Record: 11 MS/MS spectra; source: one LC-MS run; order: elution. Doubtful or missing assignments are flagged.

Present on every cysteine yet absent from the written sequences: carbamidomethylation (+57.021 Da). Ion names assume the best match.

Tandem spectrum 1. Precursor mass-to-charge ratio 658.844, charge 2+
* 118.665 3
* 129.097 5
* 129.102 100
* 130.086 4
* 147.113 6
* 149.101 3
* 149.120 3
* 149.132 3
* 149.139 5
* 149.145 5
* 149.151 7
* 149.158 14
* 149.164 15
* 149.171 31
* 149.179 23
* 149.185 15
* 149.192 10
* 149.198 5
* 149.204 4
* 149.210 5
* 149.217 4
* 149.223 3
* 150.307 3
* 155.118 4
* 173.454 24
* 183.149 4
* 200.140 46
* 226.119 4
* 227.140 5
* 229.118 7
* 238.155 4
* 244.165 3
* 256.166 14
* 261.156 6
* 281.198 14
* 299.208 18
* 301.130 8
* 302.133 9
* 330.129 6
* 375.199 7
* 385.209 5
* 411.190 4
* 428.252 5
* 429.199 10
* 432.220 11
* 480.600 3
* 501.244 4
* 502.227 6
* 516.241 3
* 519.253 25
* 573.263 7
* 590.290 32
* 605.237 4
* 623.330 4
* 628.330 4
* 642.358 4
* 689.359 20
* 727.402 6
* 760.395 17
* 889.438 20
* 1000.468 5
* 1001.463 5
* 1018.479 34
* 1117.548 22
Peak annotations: 129.102 y1-H2O+, 200.140 b2+, 1018.479 y10+, 590.290 y6+, 519.253 y5+, 1117.548 y11+, 689.359 y7+, 889.438 y9+, 299.208 b3+, 760.395 y8+, 281.198 b3-H2O+, 432.220 y4+, 429.199 internal VEEA, 229.118 internal VE, 573.263 y6-NH3+, 375.199 y3+, 147.113 y1+, 727.402 b7+, 261.156 y2+, 502.227 y5-NH3+, 330.129 internal EEA, 1001.463 y10-NH3+, 428.252 b4+, 1000.468 y10-H2O+, 623.330 y12++, 628.330 b6+, 501.244 y5-H2O+, 130.086 y1-NH3+
Proposed peptide: AKVEEAVASGNNK, high, 99%
Order not fixed by the main ion series: none

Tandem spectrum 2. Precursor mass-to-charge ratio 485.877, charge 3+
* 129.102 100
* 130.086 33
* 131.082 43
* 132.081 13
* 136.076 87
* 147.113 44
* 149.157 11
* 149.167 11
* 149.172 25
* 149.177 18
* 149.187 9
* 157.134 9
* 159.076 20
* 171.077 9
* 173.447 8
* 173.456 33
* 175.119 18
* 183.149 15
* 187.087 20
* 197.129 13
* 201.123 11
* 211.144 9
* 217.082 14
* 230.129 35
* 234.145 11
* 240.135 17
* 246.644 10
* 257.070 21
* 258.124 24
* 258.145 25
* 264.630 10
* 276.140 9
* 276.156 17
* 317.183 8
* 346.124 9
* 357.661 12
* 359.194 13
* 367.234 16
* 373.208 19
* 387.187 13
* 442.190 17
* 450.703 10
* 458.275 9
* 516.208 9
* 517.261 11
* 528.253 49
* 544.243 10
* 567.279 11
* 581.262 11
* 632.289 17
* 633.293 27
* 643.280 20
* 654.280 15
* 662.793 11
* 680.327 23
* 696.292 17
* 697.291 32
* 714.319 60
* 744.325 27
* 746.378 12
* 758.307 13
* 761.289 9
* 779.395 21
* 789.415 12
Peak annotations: 129.102 y1-H2O+, 136.076 immonium Y, 147.113 y1+, 130.086 y1-NH3+, 258.145 y2-H2O+, 276.156 y2+, 654.280 y10-NH3++, 387.187 y3-NH3+, 662.793 y10++, 567.279 y4+, 516.208 internal REDN(deam), 761.289 b6+
Proposed peptide: MNREDN(deam)QYQEK, medium, 65%; alternatively MN(deam)REDNQYQEK, very low, 35%
These differ only in where the modification sits.

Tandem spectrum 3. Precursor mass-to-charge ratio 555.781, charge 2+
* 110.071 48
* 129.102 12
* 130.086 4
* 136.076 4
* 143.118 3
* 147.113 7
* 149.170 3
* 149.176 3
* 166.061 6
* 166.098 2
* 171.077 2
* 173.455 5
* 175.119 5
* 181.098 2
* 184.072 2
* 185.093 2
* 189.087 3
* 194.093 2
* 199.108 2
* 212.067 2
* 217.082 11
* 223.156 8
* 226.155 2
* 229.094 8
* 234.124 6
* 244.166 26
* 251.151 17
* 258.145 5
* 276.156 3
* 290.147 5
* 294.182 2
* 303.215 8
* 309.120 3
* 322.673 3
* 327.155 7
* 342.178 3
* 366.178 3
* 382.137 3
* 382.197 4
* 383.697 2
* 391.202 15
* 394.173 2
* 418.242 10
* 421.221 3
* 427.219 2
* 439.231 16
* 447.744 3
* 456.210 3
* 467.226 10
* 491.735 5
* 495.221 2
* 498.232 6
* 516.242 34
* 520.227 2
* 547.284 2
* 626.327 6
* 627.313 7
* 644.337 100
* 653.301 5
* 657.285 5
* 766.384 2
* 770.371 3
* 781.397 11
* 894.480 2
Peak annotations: 644.337 y5+, 110.071 immonium H, 251.151 internal LH, 439.231 y7-NH3++, 391.202 y6++, 129.102 y1-H2O+, 217.082 b2+, 781.397 y6+, 467.226 b4+, 418.242 y3+, 303.215 y2+, 223.156 internal LH-CO, 147.113 y1+, 627.313 y5-NH3+, 498.232 internal PEDR, 626.327 y5-H2O+, 382.197 y6-H2O++, 130.086 y1-NH3+, 322.673 y5++, 447.744 y7++, 189.087 a2+, 366.178 internal DLH, 547.284 y4+, 894.480 y7+
Proposed peptide: TDLHPEDRK, high, 99%
Order not fixed by the main ion series: T1-D2

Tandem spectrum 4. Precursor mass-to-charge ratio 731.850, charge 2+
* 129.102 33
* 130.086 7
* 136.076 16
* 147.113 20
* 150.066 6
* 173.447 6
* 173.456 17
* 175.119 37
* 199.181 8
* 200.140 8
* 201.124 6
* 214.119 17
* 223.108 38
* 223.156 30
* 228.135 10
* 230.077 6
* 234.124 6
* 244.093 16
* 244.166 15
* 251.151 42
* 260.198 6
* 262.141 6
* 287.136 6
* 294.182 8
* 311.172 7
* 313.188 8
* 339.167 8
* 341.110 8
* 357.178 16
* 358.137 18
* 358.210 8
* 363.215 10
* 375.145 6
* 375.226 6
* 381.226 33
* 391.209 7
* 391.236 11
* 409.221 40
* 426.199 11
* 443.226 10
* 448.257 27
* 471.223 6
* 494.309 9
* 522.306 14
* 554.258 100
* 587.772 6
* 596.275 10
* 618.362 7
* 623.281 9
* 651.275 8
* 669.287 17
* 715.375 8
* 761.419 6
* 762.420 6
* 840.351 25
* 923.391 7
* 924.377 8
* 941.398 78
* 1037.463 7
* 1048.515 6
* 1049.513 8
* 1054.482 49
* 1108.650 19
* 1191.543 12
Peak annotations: 554.258 y4+, 941.398 y8+, 1054.482 y9+, 251.151 internal LH, 409.221 b4+, 175.119 y1+, 381.226 a4+, 223.156 internal LH-CO, 840.351 y7+, 669.287 y5+, 136.076 immonium Y, 244.166 a3+, 522.306 b5+, 1191.543 y10+, 596.275 y10++, 494.309 a5+, 651.275 y5-H2O+, 924.377 y8-NH3+, 1037.463 y9-NH3+, 923.391 y8-H2O+, 391.209 b4-H2O+, 287.136 y2-NH3+, 230.077 internal NN(deam)
Proposed peptide: GTLHLTGNN(deam)SYER, high, 98%
Order not fixed by the main ion series: G1-L3, G7-N8, S10-E12

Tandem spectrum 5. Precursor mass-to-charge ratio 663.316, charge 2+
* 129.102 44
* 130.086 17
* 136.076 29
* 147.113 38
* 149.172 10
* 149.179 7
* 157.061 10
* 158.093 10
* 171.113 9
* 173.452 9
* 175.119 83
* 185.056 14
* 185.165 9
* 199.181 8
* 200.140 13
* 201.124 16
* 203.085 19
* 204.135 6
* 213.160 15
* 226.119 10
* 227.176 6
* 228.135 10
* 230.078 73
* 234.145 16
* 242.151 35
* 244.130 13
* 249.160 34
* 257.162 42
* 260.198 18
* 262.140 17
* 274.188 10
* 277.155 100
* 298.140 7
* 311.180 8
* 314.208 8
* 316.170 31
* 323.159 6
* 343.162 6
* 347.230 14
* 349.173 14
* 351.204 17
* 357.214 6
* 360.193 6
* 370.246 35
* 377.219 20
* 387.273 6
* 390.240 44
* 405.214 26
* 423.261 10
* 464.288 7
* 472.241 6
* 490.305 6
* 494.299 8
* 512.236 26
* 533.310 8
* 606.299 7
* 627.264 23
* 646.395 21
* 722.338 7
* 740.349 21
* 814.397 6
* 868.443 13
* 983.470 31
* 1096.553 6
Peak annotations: 230.078 b2+, 129.102 y1-H2O+, 147.113 y1+, 983.470 y8+, 136.076 immonium Y, 512.236 y4+, 627.264 y5+, 740.349 y6+, 262.140 y2+, 130.086 y1-NH3+, 349.173 y3+, 868.443 y7+, 244.130 y2-H2O+, 722.338 y6-H2O+, 606.299 y10++, 1096.553 y9+, 343.162 b3+, 814.397 b7+, 357.214 internal IDK, 472.241 internal N(deam)IDK
Proposed peptide: NN(deam)IDKIDYSDK, medium, 80%; alternatively N(deam)NIDKIDYSDK, very low, 15%
These differ only in where the modification sits.

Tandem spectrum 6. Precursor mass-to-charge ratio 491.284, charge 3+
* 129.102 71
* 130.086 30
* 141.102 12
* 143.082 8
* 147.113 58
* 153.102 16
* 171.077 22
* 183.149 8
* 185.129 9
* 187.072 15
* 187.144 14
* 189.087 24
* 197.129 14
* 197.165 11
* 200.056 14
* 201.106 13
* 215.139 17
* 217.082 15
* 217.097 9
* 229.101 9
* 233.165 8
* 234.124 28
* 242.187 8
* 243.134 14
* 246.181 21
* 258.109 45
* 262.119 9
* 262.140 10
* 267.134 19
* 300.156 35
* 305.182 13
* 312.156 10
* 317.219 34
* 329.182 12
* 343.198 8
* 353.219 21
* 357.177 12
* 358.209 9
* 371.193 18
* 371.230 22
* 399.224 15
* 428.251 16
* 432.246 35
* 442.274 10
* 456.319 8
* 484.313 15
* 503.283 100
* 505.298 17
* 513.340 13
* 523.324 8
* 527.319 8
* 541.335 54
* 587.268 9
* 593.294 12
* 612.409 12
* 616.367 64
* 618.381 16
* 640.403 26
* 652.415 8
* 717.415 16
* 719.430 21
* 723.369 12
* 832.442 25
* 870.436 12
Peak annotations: 503.283 y5+, 129.102 y1-H2O+, 616.367 y6+, 147.113 y1+, 541.335 b5+, 258.109 internal ADA, 300.156 internal EIG, 432.246 y4+, 317.219 y3+, 130.086 y1-NH3+, 640.403 b6+, 832.442 y8+, 189.087 internal N(deam)T-CO, 371.230 b3+, 246.181 y2+, 353.219 b3-H2O+, 371.193 internal LADA, 215.139 internal TL, 717.415 y7+, 484.313 b4+, 217.082 internal N(deam)T, 187.072 internal AD, 399.224 internal EIGV, 243.134 internal LE, 197.129 internal TL-H2O, 187.144 internal TL-CO, 513.340 a5+, 357.177 internal ADAV, 612.409 a6+, 185.129 internal LA, 456.319 a4+, 242.187 b2+, 523.324 b5-H2O+
Proposed peptide: KLEIGVN(deam)TLADAVK, high, 98%
Order not fixed by the main ion series: K1-L2

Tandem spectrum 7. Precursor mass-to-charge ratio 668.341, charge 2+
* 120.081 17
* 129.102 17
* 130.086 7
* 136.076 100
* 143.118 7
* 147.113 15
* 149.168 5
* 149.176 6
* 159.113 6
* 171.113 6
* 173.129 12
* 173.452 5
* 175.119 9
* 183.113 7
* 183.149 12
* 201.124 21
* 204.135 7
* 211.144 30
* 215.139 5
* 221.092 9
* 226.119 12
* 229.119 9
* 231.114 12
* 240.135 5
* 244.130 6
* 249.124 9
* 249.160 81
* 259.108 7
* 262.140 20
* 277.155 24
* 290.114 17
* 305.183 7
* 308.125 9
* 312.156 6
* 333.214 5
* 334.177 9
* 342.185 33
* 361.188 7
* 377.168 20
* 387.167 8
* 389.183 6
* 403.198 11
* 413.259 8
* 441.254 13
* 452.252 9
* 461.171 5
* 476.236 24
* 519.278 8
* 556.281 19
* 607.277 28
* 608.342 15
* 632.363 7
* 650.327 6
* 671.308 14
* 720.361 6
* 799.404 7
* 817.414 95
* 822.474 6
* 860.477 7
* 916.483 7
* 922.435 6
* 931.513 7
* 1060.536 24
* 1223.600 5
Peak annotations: 817.414 b7+, 129.102 y1-H2O+, 120.081 immonium F, 147.113 y1+, 249.124 a2+, 519.278 y5+, 387.167 b3-H2O+, 130.086 y1-NH3+, 632.363 y6+, 860.477 y8+, 799.404 b7-H2O+, 931.513 y9+, 259.108 b2-H2O+, 333.214 y3+
Proposed peptide: EFQADILGESVK, high, 99%
Order not fixed by the main ion series: E1-Q3, D5-I6, G8-E9, S10-V11

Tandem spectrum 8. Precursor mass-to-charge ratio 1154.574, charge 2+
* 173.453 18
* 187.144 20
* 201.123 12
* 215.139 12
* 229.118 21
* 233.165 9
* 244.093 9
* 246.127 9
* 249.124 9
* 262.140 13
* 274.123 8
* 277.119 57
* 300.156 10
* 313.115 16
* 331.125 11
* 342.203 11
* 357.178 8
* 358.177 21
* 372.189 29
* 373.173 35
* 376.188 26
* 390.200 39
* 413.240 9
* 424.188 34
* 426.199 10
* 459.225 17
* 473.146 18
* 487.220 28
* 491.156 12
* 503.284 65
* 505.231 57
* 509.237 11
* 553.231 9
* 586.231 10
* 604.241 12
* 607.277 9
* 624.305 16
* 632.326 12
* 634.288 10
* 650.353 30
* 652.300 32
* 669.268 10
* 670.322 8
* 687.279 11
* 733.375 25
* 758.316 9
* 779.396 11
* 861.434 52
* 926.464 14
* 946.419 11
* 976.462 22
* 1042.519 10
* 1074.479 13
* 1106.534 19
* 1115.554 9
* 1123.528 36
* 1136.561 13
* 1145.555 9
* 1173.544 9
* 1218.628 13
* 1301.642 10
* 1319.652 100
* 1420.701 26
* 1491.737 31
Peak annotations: 1319.652 y12+, 503.284 y4+, 861.434 y8+, 1123.528 y10+, 1491.737 y14+, 1420.701 y13+, 733.375 y6+, 976.462 y9+, 187.144 a2+, 459.225 internal PVFD, 632.326 y5+, 215.139 b2+, 687.279 b7-NH3+, 1301.642 y12-H2O+, 426.199 b5-NH3+, 244.093 internal DGA, 1145.555 prec-H2O++, 357.178 internal EQV
Proposed peptide: TLNGGTCIATPVFDGATEEQVK, fairly high, 90%
Order not fixed by the main ion series: T1-L2, N3-I8, P11-V12, G15-A16, E19-K22

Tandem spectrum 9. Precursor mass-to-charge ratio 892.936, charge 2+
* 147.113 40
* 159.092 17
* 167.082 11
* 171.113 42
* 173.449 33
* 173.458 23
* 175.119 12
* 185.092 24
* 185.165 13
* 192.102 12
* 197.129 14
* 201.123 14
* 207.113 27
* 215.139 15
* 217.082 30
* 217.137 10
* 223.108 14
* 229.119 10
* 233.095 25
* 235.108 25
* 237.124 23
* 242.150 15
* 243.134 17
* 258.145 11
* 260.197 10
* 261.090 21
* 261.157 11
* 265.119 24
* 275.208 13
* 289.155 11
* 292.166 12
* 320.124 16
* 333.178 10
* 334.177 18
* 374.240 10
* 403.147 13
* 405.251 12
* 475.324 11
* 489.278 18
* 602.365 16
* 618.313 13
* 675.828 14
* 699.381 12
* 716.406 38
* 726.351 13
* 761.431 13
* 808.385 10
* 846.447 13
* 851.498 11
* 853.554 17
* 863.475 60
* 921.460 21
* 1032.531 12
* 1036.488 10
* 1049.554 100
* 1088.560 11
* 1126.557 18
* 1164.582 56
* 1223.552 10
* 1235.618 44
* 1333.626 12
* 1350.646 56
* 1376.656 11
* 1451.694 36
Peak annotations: 1049.554 y8+, 863.475 y7+, 1164.582 y9+, 1350.646 y11+, 1235.618 y10+, 171.113 b2+, 147.113 y1+, 716.406 y6+, 1451.694 y12+, 217.082 internal TN(deam), 207.113 internal AY-CO, 235.108 internal AY, 265.119 internal YT, 237.124 internal YT-CO, 489.278 y4+, 334.177 b3+, 159.092 immonium W, 602.365 y5+, 675.828 y11++, 726.351 y12++, 618.313 y10++, 846.447 y7-NH3+, 403.147 internal TN(deam)AD, 1333.626 y11-NH3+, 699.381 y6-NH3+, 1032.531 y8-NH3+, 258.145 y2-H2O+, 333.178 y3+
Proposed peptide: VAYTN(deam)ADWFNIRGEK, high, 99%
Order not fixed by the main ion series: V1-A2, G13-E14

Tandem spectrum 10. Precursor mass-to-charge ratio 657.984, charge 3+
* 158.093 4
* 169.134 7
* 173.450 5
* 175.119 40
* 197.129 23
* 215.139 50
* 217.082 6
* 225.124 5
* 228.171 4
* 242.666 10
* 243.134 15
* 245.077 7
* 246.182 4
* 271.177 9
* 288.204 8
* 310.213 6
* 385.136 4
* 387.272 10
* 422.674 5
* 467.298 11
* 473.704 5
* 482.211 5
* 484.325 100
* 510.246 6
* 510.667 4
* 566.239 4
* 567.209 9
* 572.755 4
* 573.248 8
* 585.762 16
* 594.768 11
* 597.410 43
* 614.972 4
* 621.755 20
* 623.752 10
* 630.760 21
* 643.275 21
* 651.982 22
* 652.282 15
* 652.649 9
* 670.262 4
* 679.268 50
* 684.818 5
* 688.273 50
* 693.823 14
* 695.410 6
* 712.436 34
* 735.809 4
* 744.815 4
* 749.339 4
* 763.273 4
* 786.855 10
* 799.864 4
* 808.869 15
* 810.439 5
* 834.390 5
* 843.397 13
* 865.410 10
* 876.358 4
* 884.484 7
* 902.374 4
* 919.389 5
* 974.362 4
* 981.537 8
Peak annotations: 484.325 y4+, 215.139 a2+, 597.410 y5+, 175.119 y1+, 712.436 y6+, 197.129 internal PV, 651.982 prec-H2O+++, 243.134 b2+, 808.869 y14++, 467.298 y4-NH3+, 242.666 y4++, 387.272 y3+, 865.410 y15++, 271.177 y2-NH3+, 288.204 y2+, 981.537 y9+, 884.484 y8+, 169.134 internal PV-CO, 310.213 internal IPV, 695.410 y6-NH3+, 810.439 y7-NH3+, 225.124 b2-H2O+, 614.972 y16+++, 158.093 y1-NH3+, 385.136 internal PGDD, 799.864 y14-H2O++, 749.339 y13-H2O++
Proposed peptide: ELLTEYGFPGDDIPVIR and a calcium ion in place of two protons (+37.947 Da), position not fixed by the fragments, fairly high, 90%

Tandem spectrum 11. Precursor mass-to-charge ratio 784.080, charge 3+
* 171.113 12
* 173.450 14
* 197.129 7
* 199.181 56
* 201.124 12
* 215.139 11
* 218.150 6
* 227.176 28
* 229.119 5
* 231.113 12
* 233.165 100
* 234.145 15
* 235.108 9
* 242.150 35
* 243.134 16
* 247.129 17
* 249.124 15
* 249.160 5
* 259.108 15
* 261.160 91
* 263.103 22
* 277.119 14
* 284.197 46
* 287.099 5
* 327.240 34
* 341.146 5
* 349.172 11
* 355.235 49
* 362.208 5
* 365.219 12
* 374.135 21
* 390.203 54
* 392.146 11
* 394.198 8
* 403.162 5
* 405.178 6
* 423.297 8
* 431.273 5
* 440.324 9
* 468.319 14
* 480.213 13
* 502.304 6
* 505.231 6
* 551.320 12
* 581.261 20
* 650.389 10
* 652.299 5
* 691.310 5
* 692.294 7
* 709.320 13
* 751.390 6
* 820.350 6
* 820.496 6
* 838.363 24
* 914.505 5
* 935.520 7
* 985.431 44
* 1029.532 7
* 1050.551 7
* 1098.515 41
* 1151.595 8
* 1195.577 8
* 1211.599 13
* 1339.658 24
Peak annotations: 284.197 b3+, 365.219 y3+, 171.113 b2+, 201.124 y2-NH3+, 551.320 y5+, 650.389 y6+, 1151.595 y11+, 1050.551 y10+, 935.520 y9+, 820.496 y8+, 218.150 y2+
Proposed peptide: GIIEQTGATVDITDDGLVSVFAK with an M+1 precursor, fairly high, 90%
Order not fixed by the main ion series: G1-I2, E4-I12, G16-L17, S19-V20, A22-K23

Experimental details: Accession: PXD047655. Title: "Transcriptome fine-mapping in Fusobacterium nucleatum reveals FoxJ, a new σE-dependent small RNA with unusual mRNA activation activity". The sample material stems from Fusobacterium nucleatum subsp. nucleatum ATCC 23726. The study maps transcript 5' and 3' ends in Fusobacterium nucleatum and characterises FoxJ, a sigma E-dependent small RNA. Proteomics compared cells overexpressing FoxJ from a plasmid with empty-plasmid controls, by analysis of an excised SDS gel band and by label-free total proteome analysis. The sample: strain: ATCC 23726; material: cells; genome: NZ_CP028109.1. The sample was digested using trypsin. The fragmentation method was HCD, and the measurements were made on Orbitrap Fusion.